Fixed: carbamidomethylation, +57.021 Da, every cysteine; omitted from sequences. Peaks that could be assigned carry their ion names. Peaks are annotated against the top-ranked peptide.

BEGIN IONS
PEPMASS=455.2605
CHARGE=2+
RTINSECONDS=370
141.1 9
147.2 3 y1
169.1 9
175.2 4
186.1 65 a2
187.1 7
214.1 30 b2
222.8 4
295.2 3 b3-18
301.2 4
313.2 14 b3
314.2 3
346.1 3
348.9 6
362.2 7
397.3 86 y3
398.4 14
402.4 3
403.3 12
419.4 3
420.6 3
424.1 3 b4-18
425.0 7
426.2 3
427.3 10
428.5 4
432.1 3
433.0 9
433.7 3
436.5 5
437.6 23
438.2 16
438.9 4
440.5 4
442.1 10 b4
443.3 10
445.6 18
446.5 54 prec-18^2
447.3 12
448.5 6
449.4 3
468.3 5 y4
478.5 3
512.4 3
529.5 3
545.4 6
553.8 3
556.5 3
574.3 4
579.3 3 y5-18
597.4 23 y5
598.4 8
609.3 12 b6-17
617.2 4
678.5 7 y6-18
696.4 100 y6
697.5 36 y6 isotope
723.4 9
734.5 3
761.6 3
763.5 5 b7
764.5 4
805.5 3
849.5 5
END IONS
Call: NVVEALHK
Confidence: 99%
Calculated mass: 908.5080 Da
Precursor mass error: -1.7 ppm
Share of listed intensity explained: 61%
Backbone bonds with an ion: 5 of 7
Protein: RNA editing 3' exouridylylase MP99 (Tb10.70.3850, Q38BP2)
Location: 476-483
Species: Trypanosoma brucei
Observed mass: 908.506 Da
Order not fixed by the main ion series: N1-V2, L6-H7

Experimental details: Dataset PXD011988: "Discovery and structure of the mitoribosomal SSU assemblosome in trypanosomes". The analysed material came from Trypanosoma brucei brucei TREU927. Experimental condition: strain: TREU927; material: affinity-purified mitoribosomal small subunit assembly intermediate. Proteins were proteolysed with trypsin. Acquisition instrument: LTQ Orbitrap Elite. The fragment scans are low resolution (about ±0.5 m/z).